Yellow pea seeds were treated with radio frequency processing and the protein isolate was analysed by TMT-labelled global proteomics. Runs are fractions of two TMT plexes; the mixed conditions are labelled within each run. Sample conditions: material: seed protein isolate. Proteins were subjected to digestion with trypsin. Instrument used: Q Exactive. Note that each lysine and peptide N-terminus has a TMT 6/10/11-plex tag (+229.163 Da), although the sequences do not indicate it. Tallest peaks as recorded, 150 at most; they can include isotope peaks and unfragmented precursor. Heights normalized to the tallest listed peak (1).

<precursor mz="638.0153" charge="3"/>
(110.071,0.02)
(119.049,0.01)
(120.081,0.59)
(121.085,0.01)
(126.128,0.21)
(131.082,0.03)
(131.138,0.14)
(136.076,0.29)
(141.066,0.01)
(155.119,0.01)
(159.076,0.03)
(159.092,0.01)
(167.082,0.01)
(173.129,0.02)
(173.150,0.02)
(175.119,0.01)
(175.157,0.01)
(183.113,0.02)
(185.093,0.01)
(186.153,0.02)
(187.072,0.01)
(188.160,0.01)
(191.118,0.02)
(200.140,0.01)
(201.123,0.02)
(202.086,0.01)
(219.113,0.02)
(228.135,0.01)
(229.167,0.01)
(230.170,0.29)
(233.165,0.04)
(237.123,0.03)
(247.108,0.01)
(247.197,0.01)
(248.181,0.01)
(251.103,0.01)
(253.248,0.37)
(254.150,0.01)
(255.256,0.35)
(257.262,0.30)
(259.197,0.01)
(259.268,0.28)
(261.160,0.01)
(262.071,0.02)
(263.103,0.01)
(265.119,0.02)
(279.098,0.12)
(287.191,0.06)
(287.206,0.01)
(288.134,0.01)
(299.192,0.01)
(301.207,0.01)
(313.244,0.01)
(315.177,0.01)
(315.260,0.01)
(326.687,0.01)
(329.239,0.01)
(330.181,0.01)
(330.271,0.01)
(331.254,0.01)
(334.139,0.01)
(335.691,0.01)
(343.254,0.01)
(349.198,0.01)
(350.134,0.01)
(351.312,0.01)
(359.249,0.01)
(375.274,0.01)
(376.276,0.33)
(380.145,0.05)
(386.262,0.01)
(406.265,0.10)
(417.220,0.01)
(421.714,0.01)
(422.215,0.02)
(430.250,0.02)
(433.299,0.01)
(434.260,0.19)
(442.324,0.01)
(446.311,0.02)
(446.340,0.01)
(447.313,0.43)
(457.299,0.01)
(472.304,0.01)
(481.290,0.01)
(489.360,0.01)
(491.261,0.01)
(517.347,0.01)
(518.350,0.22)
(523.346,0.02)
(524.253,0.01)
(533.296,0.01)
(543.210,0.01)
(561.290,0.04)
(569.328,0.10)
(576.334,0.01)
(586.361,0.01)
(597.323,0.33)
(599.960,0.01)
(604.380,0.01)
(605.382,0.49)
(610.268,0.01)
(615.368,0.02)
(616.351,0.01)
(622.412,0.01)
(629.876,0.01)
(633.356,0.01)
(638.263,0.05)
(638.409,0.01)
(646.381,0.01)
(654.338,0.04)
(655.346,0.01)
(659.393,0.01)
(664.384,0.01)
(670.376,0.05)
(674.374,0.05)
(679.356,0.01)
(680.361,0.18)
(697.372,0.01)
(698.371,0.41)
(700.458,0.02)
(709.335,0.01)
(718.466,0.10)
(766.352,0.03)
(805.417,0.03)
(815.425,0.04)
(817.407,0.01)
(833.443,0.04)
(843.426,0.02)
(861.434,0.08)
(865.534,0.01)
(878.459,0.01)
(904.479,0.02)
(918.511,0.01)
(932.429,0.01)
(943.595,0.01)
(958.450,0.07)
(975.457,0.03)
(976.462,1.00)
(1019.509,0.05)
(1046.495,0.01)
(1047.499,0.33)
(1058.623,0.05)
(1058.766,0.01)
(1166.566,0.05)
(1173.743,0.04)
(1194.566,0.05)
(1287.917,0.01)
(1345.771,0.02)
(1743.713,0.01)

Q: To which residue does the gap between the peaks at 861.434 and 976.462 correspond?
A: Gap 115.028: aspartate (D), residue mass 115.027.

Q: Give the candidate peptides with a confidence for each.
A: GFYTYDAFLSAAK
Estimated confidence: confident, 99%
Runners-up: none close

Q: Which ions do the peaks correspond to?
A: 120.081 imm(F), 121.085 imm(F) M+1, 126.128 reporter, 131.082 internal-SA-CO, 131.138 reporter, 136.076 imm(Y), 141.066 internal-SA-H2O, 159.076 internal-SA, 173.129 internal-LS-CO, 183.113 internal-LS-H2O, 187.072 internal-DA, 191.118 internal-AF-CO, 201.123 internal-LS, 219.113 internal-AF, 230.170 cleaved tag, 233.165 internal-FL-CO, 237.123 internal-YT-CO, 247.108 internal-YT-H2O, 251.103 internal-YD-CO, 259.197 a1, 261.160 internal-FL, 265.119 internal-YT, 279.098 internal-YD, 287.191 b1, 334.139 internal-DAF, 350.134 internal-YDA, 359.249 y1-NH3, 376.276 y1, 380.145 internal-TYD, 406.265 a2, 434.260 b2, 447.313 y2, 518.350 y3, 543.210 internal-YTYD, 569.328 a3, 597.323 b3, 605.382 y4, 670.376 a4, 680.361 b4-H2O, 698.371 b4, 700.458 y5-H2O, 718.466 y5, 833.443 a5, 843.426 b5-H2O, 861.434 b5, 865.534 y6, 958.450 b6-H2O, 976.462 b6, 1019.509 a7, 1047.499 b7, 1166.566 a8, 1194.566 b8